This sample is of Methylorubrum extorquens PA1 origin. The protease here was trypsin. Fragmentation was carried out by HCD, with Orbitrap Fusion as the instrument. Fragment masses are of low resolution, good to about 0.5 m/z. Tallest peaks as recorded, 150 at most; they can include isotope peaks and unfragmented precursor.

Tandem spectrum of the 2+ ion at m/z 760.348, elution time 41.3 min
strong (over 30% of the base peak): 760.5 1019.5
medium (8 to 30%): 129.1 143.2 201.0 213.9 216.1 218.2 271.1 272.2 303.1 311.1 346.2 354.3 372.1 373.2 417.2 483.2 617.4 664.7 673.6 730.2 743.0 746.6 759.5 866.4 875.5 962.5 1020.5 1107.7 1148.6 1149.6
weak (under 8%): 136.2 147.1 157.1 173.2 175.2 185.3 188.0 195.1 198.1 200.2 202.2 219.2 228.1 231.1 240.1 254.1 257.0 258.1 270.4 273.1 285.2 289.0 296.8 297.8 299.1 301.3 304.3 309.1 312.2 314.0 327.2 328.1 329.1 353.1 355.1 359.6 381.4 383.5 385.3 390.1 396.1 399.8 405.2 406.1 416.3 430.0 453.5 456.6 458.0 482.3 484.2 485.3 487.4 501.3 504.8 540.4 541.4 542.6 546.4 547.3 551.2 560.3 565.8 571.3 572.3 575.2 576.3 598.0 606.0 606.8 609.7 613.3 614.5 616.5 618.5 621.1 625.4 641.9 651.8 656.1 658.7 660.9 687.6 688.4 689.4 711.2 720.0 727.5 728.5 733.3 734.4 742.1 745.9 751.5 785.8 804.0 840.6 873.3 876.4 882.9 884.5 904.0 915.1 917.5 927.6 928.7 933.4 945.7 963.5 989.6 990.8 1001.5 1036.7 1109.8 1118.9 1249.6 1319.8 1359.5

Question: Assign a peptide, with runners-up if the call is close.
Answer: [+43.0058]-INTEGSEEAEAGAAK 90%

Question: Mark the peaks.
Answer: 129.1 (a1) | 147.1 (y1) | 157.1 (b1) | 200.2 (y2-H2O) | 218.2 (y2) | 271.1 (b2) | 346.2 (y4) | 354.3 (b3-H2O) | 372.1 (b3) | 417.2 (y5) | 483.2 (b4-H2O) | 501.3 (b4) | 546.4 (y6) | 617.4 (y7) | 618.5 (y7 13C) | 746.6 (y8) | 751.5 (parent-H2O++) | 875.5 (y9) | 876.4 (y9 13C) | 962.5 (y10) | 963.5 (y10 13C) | 1019.5 (y11) | 1020.5 (y11 13C) | 1148.6 (y12) | 1149.6 (y12 13C) | 1249.6 (y13)

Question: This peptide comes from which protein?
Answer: Ferritin-like domain-containing protein (KEC54_20385, A0AAX3WBF3), residues 158 to 172.